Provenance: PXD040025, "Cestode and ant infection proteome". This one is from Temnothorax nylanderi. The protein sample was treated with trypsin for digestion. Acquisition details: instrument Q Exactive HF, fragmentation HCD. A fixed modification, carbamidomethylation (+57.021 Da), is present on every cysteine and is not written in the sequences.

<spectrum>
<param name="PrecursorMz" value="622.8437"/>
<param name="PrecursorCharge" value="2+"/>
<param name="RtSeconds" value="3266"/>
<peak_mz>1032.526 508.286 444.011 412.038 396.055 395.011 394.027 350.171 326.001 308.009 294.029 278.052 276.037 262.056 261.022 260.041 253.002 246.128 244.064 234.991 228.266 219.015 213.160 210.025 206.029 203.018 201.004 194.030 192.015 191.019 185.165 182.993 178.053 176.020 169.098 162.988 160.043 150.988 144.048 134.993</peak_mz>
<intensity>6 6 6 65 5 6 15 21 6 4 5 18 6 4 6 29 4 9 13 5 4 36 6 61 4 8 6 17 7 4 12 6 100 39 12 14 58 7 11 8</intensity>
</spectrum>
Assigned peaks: 185.165 (a2); 213.160 (b2); 1032.526 (y9)
Candidate: IVELTDEQAVK
Assignment confidence: 60%